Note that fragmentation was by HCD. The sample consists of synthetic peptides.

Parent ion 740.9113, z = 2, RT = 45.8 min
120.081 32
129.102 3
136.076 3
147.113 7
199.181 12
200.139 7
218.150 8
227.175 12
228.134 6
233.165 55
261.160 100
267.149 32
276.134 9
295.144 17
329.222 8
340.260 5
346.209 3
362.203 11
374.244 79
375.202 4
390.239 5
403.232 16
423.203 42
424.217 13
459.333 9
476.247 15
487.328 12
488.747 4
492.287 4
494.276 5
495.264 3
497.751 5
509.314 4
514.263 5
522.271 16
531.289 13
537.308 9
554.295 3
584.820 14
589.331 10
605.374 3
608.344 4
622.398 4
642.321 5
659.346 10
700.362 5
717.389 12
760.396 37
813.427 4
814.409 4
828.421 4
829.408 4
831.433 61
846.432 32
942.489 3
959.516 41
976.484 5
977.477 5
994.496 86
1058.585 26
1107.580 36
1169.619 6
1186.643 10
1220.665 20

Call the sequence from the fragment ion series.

Precursor (2+) at m/z 740.9113: neutral mass 1479.808 Da.

y ions: C-terminus first, starting mass water plus a proton (19.018):
y1 147.113: +128.095 = K
y2 218.150: +71.037 = A
y3 346.209: +128.059 = Q
y4 403.232: +57.023 = G
y5 531.289: +128.057 = Q
y6 659.346: +128.057 = Q
y7 760.396: +101.050 = T
y8 831.433: +71.037 = A
y9 994.496: +163.063 = Y
y10 1107.580: +113.084 = L/I
y11 1220.665: +113.085 = L/I
Step from the last y ion to MH+: 260.15 = a gap that may be F + L/I (this step gives no order)

The b-ion series, read from the N-terminus, with a start of 1.007 (one proton):
b2 261.160: +260.153 = a gap that may be F + L/I (this step gives no order)
b3 374.244: +113.084 = L/I
b4 487.328: +113.084 = L/I

That gives [gap 260.153]LLYATQQGQAK; these steps do not settle the rest. L stands for leucine or isoleucine, which have the same mass.

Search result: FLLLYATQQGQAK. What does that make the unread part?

260.153 = FL (calculated 260.152)
Peptide mass: 1479.809 Da (calculated).

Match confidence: secure
Identified fragments: 120.081 [imm. F], 129.102 [y1-H2O], 136.076 [imm. Y], 147.113 [y1], 199.181 [int LL-CO], 200.139 [y2-H2O], 218.150 [y2], 227.175 [int LL], 233.165 [a2], 261.160 [b2], 340.260 [int LLL], 346.209 [y3], 374.244 [b3], 390.239 [int LLY], 403.232 [y4], 459.333 [a4], 487.328 [b4], 488.747 [y9-H2O^2], 497.751 [y9^2], 514.263 [y5-NH3], 531.289 [y5], 554.295 [y10^2], 642.321 [y6-NH3], 659.346 [y6], 760.396 [y7], 813.427 [y8-H2O], 814.409 [y8-NH3], 831.433 [y8], 976.484 [y9-H2O], 977.477 [y9-NH3], 994.496 [y9], 1107.580 [y10], 1220.665 [y11]